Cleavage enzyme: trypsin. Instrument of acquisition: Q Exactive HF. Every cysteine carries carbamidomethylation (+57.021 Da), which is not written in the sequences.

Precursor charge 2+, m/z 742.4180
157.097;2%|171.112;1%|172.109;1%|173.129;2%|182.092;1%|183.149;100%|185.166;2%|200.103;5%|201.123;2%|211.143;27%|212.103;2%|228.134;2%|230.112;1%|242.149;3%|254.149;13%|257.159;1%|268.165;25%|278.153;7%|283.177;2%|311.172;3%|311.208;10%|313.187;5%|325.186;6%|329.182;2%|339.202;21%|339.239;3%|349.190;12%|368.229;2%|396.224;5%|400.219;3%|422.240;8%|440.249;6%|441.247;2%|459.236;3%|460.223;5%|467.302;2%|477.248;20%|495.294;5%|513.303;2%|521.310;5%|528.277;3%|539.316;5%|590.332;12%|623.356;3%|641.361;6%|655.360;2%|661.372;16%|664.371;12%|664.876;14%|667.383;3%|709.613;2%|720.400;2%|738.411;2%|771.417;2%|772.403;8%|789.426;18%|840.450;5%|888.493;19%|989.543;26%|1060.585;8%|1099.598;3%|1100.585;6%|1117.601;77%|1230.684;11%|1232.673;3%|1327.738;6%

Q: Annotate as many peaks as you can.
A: 157.097 [b2], 171.112 [internal IG], 172.109 [internal QA-CO], 173.129 [internal TV-CO], 183.149 [internal PI-CO], 200.103 [internal QA], 201.123 [internal TV], 211.143 [internal PI], 212.103 [internal GAT-H2O], 228.134 [internal VQ], 230.112 [internal GAT], 242.149 [internal IQ], 254.149 [b3], 268.165 [internal PIG], 278.153 [y2], 311.172 [internal TVQ-H2O], 313.187 [internal QAI], 329.182 [internal TVQ], 339.202 [internal PIGA], 349.190 [y3], 400.219 [internal ATVQ], 440.249 [internal PIGAT], 441.247 [internal QAIQ], 459.236 [y4-H2O], 460.223 [y4-NH3], 477.248 [y4], 495.294 [b6], 539.316 [internal PIGATV], 590.332 [y5], 655.360 [y13-H2O++], 661.372 [y6], 664.371 [y13++], 664.876 [y13++ 13C], 772.403 [y7-NH3], 789.426 [y7], 888.493 [y8], 989.543 [y9], 1060.585 [y10], 1099.598 [y11-H2O], 1100.585 [y11-NH3], 1117.601 [y11], 1230.684 [y12], 1327.738 [y13]

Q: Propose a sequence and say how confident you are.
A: GVPIGATVQAIQAMK
Confidence: 0.99
Alternatives: -

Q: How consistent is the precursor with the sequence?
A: Since the calculated m/z is 742.4187, the error works out to -0.9 ppm.

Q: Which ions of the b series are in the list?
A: b2, b3 and b6.